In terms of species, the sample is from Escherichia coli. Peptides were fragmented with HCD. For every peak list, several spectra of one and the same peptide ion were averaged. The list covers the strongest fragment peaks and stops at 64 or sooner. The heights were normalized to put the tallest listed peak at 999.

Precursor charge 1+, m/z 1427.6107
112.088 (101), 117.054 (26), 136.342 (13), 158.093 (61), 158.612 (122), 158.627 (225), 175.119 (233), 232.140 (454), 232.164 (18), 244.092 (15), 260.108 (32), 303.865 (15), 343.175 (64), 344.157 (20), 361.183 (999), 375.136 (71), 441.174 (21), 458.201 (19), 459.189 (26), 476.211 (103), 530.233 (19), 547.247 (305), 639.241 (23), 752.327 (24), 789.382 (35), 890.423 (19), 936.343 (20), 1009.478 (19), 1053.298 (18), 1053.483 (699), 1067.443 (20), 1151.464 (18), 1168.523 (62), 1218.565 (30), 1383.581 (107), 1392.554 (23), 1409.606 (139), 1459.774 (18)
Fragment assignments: y1 at 175.119, y2 at 232.140, y3 at 361.183, y4 at 476.211, y5 at 547.247, y7 at 789.382, y8 at 890.423, y9 at 1053.483, y10 at 1168.523, b2 at 260.108, b3 at 375.136, b5 at 639.241, b6 at 752.327, b9 at 1067.443, y3-H2O at 343.175, y4-H2O at 458.201, precursor-H2O at 1409.606, int(QD) at 244.092, Imm-R-NH3 at 112.088
What it could be:
#1 MQDYTLEADEGR [99%]
Chemical formula: C58H90N16O24S
Protein: Succinate dehydrogenase iron-sulfur subunit (sdhB, P07014)
Residues: 20-31
Organism: Escherichia coli
Residues the ladder does not order: M1-Q2